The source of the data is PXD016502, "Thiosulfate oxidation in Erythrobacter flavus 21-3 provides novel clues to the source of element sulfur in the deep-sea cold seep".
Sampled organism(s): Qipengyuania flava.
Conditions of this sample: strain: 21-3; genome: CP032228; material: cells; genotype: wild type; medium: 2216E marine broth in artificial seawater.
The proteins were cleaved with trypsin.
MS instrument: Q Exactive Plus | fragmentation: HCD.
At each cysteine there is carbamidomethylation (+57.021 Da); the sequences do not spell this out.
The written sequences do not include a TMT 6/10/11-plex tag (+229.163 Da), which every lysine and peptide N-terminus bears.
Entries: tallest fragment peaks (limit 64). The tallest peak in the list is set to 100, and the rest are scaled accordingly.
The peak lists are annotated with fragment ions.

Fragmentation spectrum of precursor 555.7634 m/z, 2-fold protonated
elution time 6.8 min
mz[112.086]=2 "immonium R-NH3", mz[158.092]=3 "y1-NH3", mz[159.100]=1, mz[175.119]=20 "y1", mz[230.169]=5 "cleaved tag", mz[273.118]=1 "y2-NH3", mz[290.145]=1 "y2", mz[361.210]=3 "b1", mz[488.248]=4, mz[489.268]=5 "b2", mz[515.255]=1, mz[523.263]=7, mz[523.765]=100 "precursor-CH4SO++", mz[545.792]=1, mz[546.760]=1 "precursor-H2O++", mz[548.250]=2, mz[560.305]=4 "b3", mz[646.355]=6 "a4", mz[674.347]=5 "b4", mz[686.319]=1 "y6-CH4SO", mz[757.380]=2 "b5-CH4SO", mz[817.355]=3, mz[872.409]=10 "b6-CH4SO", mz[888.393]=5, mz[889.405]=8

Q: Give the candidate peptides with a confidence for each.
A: MQANM(ox)DR
Probability correct: 99%
Could also be: none close

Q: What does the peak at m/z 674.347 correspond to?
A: m/z 674.347 is assigned as b4, that is, the first 4 residues (MQAN), charge 1+.